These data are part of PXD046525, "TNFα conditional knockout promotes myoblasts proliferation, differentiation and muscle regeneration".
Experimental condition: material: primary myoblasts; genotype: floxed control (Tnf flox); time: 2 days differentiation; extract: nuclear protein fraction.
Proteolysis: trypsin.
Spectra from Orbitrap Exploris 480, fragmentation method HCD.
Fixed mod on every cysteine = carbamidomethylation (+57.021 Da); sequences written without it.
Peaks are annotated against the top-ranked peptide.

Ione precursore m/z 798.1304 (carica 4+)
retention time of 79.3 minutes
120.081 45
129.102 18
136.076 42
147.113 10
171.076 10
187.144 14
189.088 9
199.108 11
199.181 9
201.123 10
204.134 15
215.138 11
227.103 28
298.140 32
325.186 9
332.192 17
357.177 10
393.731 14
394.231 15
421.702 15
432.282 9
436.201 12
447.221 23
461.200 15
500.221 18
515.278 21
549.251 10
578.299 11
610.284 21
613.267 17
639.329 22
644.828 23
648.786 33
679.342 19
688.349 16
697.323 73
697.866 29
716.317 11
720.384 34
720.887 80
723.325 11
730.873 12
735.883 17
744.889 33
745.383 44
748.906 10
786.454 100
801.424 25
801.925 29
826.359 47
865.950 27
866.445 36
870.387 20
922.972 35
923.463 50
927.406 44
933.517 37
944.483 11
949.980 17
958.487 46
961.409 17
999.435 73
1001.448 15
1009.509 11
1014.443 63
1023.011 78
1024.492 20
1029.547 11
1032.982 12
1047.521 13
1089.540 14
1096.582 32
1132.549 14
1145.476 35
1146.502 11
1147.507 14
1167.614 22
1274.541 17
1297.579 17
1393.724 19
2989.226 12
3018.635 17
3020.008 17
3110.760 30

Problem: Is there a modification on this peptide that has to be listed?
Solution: No modifications to list.

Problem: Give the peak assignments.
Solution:
147.113 y1 +K
204.134 y2 +G
332.192 y3 +Q
447.221 y4 +D
610.284 y5 +Y
697.323 y6 +S
826.359 y7 +E
927.406 y8 +T
1014.443 y9 +S
1145.476 y10 +M
1029.547 b9
515.278 b9²⁺
644.828 b11²⁺ +MQ
688.349 b12²⁺ +S
744.889 b13²⁺ +L
801.424 b14²⁺ +L
865.950 b15²⁺ +E
922.972 b16²⁺ +N
958.487 b17²⁺ +A
639.329 b17³⁺
1023.011 b18²⁺ +E
129.102 y1-H2O
679.342 b12-H2O²⁺
735.883 b13-H2O²⁺
949.980 b17-NH3²⁺
171.076 int ST-H2O
189.088 int ST
201.123 int SL
325.186 int PNL
357.177 int LEN
120.081 Imm-F
136.076 Imm-Y
801.925 b14²⁺ iso1
866.445 b15²⁺ iso1

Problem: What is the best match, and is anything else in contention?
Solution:
1. KRPNLFASDMQSLLENAEMSTESYDQGK [0.99]

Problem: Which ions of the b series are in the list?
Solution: b9, b11, b12, b13, b14, b15, b16, b17 and b18.